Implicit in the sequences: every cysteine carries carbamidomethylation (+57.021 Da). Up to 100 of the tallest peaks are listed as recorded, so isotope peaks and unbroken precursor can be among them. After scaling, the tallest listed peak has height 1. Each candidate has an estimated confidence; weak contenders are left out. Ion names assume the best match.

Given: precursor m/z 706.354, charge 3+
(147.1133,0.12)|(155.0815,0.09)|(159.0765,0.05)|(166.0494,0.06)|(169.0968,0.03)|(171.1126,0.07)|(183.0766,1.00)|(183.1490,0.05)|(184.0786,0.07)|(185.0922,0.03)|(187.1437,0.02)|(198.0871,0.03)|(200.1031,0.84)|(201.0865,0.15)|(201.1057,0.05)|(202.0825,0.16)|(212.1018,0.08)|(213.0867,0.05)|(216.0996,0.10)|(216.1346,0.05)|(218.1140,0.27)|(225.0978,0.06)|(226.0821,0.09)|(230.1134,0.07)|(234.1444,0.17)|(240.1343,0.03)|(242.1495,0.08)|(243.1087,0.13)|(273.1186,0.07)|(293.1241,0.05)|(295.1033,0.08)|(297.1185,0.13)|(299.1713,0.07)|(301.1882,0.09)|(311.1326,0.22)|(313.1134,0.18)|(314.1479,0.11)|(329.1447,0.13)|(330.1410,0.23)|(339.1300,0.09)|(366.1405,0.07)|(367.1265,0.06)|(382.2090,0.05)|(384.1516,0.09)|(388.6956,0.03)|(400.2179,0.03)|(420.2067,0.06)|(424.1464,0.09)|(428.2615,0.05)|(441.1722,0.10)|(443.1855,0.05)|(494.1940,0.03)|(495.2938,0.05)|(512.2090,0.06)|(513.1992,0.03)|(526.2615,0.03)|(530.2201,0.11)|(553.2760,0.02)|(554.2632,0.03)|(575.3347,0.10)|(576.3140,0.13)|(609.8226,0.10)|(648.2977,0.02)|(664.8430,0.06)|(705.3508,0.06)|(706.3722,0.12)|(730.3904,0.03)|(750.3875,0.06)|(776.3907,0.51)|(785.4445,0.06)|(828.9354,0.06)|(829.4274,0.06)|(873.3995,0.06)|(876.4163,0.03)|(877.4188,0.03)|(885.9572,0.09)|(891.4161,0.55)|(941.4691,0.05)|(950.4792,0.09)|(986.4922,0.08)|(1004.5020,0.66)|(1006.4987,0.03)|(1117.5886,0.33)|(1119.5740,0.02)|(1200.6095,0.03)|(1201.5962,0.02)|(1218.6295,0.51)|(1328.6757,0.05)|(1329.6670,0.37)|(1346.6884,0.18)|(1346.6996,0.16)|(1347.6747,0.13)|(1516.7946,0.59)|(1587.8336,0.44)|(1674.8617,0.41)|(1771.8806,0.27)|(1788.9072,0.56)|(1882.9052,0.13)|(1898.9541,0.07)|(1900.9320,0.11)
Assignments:
- 147.1133: y1 +K
- 234.1444: y2 +S
- 420.2067: y4 +DA
- 576.3140: y5 +R
- 776.3907: y7 +AE
- 388.6956: y7^2
- 891.4161: y8 +D
- 1004.5020: y9 +L
- 1117.5886: y10 +L
- 1218.6295: y11 +T
- 609.8226: y11^2
- 1346.6884: y12 +Q
- 730.3904: y13^2 +I
- 1516.7946: y14 +G
- 1587.8336: y15 +A
- 1674.8617: y16 +S
- 1788.9072: y17 +N
- 201.0865: b2 +(+42.01)-SA
- 329.1447: b3 +Q
- 443.1855: b4 +N
- 530.2201: b5 +S
- 216.1346: y2-H2O
- 873.3995: y8-H2O
- 986.4922: y9-H2O
- 1200.6095: y11-H2O
- 1201.5962: y11-NH3
- 1328.6757: y12-H2O
- 1329.6670: y12-NH3
- 664.8430: y12-H2O^2
- 750.3875: y14-NH3^2
- 828.9354: y16-H2O^2
- 1771.8806: y17-NH3
- 885.9572: y17-H2O^2
- 1898.9541: y18-H2O
- 950.4792: y18-NH3^2
- 183.0766: b2-H2O
- 311.1326: b3-H2O
- 512.2090: b5-H2O
- 159.0765: int SA
- 171.1126: int GI
- 198.0871: int SAG-H2O
- 200.1031: int AQ
- 202.0825: int NS
- 212.1018: int QT-H2O
- 216.0996: int SAG
- 230.1134: int QT
- 242.1495: int IQ
- 243.1087: int QN
- 273.1186: int NSA
- 299.1713: int GIQ
- 314.1479: int AQN
- 330.1410: int QNS
- 400.2179: int GIQT
- 184.0786: b2-H2O isotope
- 201.1057: int AQ isotope
Leading candidate: (+42.01)-SAQNSAGIQTLLDAERDASK
P(correct): 99%
Modified residues: acetylation on the N-terminus | Molecular formula: C86H145N27O35 | Theoretical neutral mass: 2116.0396 Da | Cleavages seen: 16 of 19 | Protein's organism: Verticillium dahliae | Residues whose order the peaks leave open: S1-A2, A14-E15, D17-A18

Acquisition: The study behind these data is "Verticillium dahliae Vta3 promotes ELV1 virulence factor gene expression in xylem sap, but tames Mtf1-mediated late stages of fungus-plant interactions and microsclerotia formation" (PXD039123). The sample was prepared from Verticillium dahliae JR2. Proteolysis was carried out with trypsin. Acquisition instrument: Q Exactive HF. Peaks come from MaxQuant's processed lists, in which most multiply charged fragments are given as 1+.